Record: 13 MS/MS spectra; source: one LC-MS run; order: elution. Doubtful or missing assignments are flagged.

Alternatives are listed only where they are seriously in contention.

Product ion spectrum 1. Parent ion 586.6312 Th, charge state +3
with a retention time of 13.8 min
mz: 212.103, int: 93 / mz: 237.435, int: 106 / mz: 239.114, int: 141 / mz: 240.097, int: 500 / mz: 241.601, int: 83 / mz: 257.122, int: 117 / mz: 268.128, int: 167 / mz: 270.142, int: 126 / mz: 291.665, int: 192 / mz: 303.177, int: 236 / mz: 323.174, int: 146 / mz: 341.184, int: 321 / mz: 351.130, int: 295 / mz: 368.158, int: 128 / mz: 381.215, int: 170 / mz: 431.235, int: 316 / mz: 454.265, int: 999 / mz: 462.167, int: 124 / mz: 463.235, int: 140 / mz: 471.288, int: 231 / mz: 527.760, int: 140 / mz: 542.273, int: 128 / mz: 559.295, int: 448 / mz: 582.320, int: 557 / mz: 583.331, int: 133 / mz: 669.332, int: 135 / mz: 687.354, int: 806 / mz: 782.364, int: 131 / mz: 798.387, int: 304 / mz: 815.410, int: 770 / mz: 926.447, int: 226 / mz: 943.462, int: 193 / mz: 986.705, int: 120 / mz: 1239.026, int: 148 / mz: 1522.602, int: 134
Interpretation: (cam)-MVSALQQQQQQQQR, 30%
Interpreted peaks: 257.122 int(QQ), 303.177 y2, 431.235 y3, 527.760 y8-17^2, 542.273 y4-17, 559.295 b5, 669.332 b6-18, 687.354 b6, 798.387 b7-17, 815.410 b7, 926.447 b8-17, 943.462 b8

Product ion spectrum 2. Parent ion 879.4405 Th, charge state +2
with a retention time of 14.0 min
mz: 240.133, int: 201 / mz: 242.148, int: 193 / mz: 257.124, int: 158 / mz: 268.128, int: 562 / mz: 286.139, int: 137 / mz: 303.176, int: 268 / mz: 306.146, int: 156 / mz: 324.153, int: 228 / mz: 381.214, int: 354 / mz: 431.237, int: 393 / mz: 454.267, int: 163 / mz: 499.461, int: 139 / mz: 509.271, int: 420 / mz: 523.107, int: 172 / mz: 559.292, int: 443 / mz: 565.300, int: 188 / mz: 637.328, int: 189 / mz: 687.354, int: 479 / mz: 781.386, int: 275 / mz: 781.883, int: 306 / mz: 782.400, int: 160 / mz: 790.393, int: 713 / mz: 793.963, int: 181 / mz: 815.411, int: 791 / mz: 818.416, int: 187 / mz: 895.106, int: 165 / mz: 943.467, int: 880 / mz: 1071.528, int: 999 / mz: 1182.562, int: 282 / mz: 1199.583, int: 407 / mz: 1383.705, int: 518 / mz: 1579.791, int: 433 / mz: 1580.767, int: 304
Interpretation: (cam)-MVSALQQQQQQQQR, 50%; alternatively M(cam)VSALQQQQQQQQR, 10%
Interpreted peaks under the best match: 257.124 int(QQ), 303.176 y2, 431.237 y3, 559.292 b5, 687.354 b6, 815.411 b7, 943.467 b8, 1071.528 b9, 1182.562 b10-17, 1199.583 b10, 1383.705 y11

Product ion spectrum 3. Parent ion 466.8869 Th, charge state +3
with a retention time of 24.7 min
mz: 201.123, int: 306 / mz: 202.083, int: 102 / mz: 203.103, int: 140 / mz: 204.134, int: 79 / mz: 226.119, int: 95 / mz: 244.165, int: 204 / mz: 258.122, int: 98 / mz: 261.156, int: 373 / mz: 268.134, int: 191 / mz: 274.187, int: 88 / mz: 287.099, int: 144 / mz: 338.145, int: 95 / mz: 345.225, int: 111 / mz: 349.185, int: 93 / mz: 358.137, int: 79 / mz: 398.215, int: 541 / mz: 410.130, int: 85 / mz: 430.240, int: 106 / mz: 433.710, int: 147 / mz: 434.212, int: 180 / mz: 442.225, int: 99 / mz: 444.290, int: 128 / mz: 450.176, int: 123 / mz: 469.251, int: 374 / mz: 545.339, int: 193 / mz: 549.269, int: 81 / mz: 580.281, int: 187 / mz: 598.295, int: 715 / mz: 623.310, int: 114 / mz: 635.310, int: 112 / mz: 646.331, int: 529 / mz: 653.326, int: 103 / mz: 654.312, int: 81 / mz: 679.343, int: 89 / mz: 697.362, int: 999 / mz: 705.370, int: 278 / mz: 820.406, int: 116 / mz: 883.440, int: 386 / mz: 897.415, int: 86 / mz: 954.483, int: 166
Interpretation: ASNGDAWVEAH(cam)GK, 50%; alternatively ASNGDAWVEAHGK(cam), 20%
Interpreted peaks under the best match: 202.083 int(SN), 204.134 y2, 258.122 int(AW), 287.099 int(NGD), 349.185 y6^2, 358.137 int(NGDA), 398.215 y3, 433.710 y7-17^2, 442.225 y7^2, 469.251 y4, 580.281 y5-18, 598.295 y5, 697.362 y6, 883.440 y7, 954.483 y8

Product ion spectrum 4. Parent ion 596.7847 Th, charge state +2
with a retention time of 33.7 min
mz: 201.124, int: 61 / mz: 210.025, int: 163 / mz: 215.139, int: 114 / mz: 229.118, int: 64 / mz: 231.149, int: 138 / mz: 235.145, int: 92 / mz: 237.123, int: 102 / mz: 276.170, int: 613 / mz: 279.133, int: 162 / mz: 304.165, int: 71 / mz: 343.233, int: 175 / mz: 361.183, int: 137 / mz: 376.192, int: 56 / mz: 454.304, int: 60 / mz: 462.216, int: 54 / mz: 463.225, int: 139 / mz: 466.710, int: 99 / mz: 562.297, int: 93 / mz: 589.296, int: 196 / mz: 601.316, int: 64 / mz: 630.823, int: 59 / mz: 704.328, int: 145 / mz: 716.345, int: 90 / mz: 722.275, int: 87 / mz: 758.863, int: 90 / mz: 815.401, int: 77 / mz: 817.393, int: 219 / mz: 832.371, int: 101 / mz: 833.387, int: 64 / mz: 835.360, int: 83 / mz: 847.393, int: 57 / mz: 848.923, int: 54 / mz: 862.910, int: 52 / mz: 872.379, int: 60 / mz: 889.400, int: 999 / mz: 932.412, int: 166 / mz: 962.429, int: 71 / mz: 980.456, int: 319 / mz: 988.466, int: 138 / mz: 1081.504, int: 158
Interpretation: (cam)-FVGQDVEGER, 85%
Molecular formula: C50H77N15O19 | Mass error: +2.4 ppm | Protein match: CTP synthase 1 (CTPS1, P17812) | Location: 499-508 | Organism: Homo sapiens | Residues whose order the peaks leave open: V6-E7, E9-R10
Interpreted peaks: 201.124 int(VE-28), 229.118 int(VE), 276.170 a2, 304.165 b2, 361.183 b3, 589.296 y5, 704.328 y6, 832.371 b7, 872.379 b8-17, 889.400 b8, 988.466 y9

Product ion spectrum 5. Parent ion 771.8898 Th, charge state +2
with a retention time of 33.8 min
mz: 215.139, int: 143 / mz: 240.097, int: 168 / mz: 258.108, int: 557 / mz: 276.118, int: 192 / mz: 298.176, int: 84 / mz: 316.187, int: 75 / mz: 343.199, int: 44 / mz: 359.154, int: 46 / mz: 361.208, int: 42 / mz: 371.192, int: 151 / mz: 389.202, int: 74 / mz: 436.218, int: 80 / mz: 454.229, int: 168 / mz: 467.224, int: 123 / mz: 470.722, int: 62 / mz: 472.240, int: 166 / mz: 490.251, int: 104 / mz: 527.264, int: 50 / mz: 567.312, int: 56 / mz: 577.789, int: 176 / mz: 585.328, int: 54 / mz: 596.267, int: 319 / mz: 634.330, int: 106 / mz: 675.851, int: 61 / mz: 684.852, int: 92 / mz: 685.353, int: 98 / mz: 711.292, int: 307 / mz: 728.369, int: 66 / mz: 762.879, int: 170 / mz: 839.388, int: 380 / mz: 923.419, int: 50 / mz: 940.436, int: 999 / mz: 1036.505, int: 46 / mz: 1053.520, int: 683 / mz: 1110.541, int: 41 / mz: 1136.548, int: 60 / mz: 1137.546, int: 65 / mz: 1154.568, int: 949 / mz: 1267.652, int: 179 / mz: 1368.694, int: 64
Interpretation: SSTLTLTKDEYER, 99%
Molecular formula: C65H107N17O26 | Mass error: +5.0 ppm | Residues whose order the peaks leave open: Y11-R13
Interpreted peaks: 215.139 int(TL), 258.108 b3-18, 276.118 b3, 298.176 int(TLT-18), 316.187 int(TLT), 361.208 a4, 371.192 b4-18, 389.202 b4, 467.224 y3, 470.722 y7^2, 472.240 b5-18, 490.251 b5, 527.264 y8^2, 577.789 y9^2, 585.328 b6-18, 596.267 y4, 634.330 y10^2, 675.851 y11-18^2, 684.852 y11^2, 685.353 y11^2 13C, 711.292 y5, 728.369 y12^2, 762.879 parent-18^2, 839.388 y6, 940.436 y7, 1053.520 y8, 1136.548 y9-18, 1137.546 y9-17, 1154.568 y9, 1267.652 y10, 1368.694 y11

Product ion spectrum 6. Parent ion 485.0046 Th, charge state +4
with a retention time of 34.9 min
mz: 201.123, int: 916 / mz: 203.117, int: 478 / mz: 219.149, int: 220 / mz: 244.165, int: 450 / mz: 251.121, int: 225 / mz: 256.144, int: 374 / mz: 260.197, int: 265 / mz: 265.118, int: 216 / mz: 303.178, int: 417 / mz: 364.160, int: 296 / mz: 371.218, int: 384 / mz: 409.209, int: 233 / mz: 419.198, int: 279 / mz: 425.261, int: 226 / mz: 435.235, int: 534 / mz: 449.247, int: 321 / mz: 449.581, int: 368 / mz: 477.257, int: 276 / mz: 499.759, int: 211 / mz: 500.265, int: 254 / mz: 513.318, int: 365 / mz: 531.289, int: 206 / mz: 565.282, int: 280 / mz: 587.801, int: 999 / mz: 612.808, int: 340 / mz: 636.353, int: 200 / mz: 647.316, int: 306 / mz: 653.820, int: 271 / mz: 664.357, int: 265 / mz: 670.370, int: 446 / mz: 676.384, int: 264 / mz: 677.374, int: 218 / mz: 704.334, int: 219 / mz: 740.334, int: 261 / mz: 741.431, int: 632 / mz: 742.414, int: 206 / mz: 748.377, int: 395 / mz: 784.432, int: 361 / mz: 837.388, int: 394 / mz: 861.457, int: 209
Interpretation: (cam)-IFVGGIKEDTEEHHLR, 15%; alternatively (cam)-LFVGGIKEDTEEHHLR, 15%
Interpreted peaks under the best match: 425.261 y3, 499.759 b9-18^2, 500.265 b9-17^2, 531.289 b5, 647.316 y10^2

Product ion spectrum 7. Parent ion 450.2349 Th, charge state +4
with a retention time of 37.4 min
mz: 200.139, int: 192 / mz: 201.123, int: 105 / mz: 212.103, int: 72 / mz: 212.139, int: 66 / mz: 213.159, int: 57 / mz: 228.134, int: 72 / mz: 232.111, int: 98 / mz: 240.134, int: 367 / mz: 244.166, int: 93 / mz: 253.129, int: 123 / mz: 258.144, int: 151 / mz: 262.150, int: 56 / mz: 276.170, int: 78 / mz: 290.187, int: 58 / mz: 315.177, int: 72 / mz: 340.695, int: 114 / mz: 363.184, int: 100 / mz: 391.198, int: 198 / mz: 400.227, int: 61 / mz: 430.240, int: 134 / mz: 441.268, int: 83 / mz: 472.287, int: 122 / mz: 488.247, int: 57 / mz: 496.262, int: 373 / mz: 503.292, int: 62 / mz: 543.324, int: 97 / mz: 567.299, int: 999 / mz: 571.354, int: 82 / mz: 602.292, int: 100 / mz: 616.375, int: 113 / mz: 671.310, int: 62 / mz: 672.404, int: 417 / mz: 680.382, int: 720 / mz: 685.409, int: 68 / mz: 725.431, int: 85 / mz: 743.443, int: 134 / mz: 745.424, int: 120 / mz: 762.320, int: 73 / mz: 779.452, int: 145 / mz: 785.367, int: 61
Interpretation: FKDPNC(cam)VGTVLASRPH, 99%
Molecular formula: C78H124N24O23S | Mass error: +6.3 ppm | Protein match: DAZ-associated protein 1 (DAZAP1, Q96EP5) | Location: 58-73 | Organism: Homo sapiens | Residues whose order the peaks leave open: F1-K2, V7-T9, S13-R14, P15-H16
Interpreted peaks: 201.123 int(TV), 212.103 int(PN), 213.159 int(VL), 240.134 int(VGT-18), 253.129 y2, 258.144 int(VGT), 276.170 b2, 315.177 int(ASR), 340.695 y6^2, 391.198 b3, 488.247 b4, 496.262 y4, 567.299 y5, 602.292 b5, 680.382 y6, 762.320 b6, 779.452 y7

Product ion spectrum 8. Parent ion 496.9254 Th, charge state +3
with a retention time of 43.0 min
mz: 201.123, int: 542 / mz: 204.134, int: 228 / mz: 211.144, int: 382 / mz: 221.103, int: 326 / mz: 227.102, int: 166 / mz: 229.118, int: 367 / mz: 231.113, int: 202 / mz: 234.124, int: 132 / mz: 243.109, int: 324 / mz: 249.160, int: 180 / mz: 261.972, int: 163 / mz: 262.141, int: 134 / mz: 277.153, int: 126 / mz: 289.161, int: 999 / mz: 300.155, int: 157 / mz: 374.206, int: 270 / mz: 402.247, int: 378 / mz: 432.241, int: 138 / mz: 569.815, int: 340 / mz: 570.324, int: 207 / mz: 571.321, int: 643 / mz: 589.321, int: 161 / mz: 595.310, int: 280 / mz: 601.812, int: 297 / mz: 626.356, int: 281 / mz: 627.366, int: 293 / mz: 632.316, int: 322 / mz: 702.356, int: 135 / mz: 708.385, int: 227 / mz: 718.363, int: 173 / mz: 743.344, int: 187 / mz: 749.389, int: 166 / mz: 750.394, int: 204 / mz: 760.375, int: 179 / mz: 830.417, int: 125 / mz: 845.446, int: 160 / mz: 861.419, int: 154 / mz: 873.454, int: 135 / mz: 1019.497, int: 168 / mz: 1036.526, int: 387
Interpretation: TGQPM(ox)IHIYLDK(cam), 20%; alternatively TGQPM(ox)IHIYLD(cam)K, 15%
Interpreted peaks under the best match: 204.134 y1, 432.241 y3, 569.815 y9-64^2, 595.310 y4, 601.812 y9^2, 708.385 y5, 845.446 y6

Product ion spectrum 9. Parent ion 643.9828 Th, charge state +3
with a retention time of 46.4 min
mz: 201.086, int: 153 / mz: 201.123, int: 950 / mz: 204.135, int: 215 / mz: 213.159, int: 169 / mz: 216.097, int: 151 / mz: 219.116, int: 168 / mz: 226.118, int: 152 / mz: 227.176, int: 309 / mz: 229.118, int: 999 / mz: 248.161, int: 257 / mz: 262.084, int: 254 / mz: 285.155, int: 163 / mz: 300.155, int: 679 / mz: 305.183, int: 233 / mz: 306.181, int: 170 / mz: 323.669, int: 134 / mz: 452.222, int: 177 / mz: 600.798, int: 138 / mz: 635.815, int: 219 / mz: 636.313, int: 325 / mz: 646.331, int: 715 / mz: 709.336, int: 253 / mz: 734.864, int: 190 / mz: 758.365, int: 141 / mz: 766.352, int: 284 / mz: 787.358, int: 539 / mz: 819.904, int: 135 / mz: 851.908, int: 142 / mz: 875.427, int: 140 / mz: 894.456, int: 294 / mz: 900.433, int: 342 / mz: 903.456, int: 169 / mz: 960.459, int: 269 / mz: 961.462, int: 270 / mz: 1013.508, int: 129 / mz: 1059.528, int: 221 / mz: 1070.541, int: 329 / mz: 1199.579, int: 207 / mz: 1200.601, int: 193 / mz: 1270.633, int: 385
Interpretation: VEAVNM(ox)AEGIIH(cam)DTETK, 35%; alternatively VEAVNM(ox)AEGIIHDTE(cam)TK, 20%; alternatively VEAVNM(ox)AEGIIHD(cam)TETK, 15%
Interpreted peaks under the best match: 201.086 int(EA), 201.123 a2, 227.176 int(II), 229.118 b2, 248.161 y2, 262.084 int(NM(ox)), 285.155 int(AVN), 300.155 b3, 635.815 y11^2, 636.313 y11^2 13C, 709.336 y12^2, 766.352 y13^2, 787.358 y6, 900.433 y7, 1013.508 y8, 1070.541 y9, 1199.579 y10, 1270.633 y11

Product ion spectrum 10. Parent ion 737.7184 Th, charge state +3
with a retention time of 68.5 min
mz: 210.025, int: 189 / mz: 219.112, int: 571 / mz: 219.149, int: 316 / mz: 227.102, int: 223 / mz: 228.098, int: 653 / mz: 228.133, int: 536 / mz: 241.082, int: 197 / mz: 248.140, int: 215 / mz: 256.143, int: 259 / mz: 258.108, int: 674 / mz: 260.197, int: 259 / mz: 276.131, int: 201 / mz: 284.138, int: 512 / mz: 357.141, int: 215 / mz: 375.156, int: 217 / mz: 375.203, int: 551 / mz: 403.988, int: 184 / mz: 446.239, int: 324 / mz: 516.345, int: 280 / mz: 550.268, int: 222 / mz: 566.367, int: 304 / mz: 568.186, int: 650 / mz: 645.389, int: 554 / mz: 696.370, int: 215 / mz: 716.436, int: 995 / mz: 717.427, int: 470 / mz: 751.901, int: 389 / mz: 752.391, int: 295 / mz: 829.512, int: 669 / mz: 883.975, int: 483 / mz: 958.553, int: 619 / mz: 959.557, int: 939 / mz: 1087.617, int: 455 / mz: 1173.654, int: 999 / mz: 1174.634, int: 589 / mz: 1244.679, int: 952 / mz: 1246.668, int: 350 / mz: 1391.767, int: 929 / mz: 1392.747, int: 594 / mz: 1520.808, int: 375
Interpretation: STGEAFVQFASQEIAEK(cam)ALK, 65%; alternatively STGEAFVQFASQEIAE(cam)KALK, 5%
Interpreted peaks under the best match: 219.112 int(AF), 228.098 b3-18, 228.133 int(VQ), 248.140 int(QF-28), 258.108 int(QE), 260.197 y2, 276.131 int(QF), 357.141 b4-18, 375.156 b4, 375.203 int(FVQ), 446.239 int(AFVQ), 516.345 y4, 645.389 y5, 696.370 y12^2, 716.436 y6, 751.901 y13-17^2, 829.512 y7, 958.553 y8, 1173.654 y10, 1244.679 y11, 1391.767 y12

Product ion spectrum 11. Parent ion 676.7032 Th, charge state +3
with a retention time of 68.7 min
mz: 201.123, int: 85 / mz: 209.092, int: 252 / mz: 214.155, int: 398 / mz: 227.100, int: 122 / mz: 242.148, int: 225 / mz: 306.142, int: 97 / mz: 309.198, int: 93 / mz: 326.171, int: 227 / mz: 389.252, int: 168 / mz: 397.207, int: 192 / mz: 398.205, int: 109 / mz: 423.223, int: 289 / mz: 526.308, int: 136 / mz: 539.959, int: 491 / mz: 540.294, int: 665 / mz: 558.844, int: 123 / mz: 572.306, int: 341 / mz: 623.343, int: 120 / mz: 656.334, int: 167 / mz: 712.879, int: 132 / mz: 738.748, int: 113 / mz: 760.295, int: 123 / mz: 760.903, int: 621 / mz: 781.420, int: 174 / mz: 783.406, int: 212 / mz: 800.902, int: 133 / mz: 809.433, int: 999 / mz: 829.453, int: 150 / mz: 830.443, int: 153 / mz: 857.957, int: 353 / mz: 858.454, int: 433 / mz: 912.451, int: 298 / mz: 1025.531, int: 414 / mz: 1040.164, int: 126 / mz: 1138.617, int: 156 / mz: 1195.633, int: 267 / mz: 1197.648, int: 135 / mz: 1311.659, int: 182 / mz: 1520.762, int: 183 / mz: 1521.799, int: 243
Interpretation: AIEPPPLDAVIEAE(cam)HTLR, 70%
Interpreted peaks: 326.171 int(PLD), 389.252 y3, 397.207 int(PLDA), 423.223 int(PPLD), 526.308 y4, 572.306 y15^3, 760.903 y13^2, 783.406 y6, 809.433 y14^2, 857.957 y15^2, 858.454 y15^2 13C, 912.451 y7, 1025.531 y8, 1195.633 y10

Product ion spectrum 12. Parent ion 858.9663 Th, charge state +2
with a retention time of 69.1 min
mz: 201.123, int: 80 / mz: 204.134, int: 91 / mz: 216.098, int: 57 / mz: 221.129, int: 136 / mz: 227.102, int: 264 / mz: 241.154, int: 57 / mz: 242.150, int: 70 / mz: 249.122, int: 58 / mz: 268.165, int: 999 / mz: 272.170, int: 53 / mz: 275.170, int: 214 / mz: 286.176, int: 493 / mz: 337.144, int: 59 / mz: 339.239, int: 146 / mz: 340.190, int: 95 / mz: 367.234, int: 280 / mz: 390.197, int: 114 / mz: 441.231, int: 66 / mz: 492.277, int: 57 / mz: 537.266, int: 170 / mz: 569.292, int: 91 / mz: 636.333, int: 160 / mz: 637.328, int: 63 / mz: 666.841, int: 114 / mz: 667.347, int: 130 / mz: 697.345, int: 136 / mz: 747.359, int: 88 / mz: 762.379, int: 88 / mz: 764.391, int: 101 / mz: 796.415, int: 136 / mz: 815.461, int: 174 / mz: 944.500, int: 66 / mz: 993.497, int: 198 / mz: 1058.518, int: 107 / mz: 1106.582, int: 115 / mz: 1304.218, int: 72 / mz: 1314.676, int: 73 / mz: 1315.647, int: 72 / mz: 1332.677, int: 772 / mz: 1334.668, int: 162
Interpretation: unknown

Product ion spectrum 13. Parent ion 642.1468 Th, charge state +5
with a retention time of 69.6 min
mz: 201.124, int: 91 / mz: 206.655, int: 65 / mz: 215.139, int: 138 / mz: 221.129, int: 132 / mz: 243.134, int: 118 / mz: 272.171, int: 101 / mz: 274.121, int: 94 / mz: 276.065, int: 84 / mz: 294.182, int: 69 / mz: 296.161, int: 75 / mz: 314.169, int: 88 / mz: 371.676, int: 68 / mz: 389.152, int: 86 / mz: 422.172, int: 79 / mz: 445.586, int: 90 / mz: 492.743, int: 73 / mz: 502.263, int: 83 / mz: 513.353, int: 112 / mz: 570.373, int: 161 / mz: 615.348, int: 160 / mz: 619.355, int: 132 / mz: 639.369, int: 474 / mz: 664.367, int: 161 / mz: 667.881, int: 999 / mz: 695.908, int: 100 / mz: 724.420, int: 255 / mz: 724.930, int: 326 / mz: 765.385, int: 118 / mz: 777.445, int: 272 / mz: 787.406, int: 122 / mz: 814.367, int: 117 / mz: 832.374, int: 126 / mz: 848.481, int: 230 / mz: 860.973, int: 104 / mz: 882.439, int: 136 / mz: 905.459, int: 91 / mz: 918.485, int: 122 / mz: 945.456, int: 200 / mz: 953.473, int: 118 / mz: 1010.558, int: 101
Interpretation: KDGNASGTTLLEALDC(cam)ILPPTRPTDK(cam)PLR, 25%; alternatively KDGNASGTTLLEALDC(cam)ILPPTRPTD(cam)KPLR, 10%
Interpreted peaks under the best match: 296.161 int(PPT), 314.169 int(LEA), 445.586 y11^3, 570.373 y4, 619.355 y10^2, 667.881 y11^2, 724.420 y12^2, 814.367 b9-18, 832.374 b9, 860.973 y14^2, 918.485 y15^2, 945.456 b10, 1010.558 y17^2

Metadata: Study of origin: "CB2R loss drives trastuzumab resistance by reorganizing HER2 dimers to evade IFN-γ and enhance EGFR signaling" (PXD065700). The origin of the sample is Homo sapiens. The sample: strain: HEK293T; material: cells; genotype: wild type. The sample was digested using trypsin. Spectra were acquired by HCD fragmentation; the instrument was Q Exactive.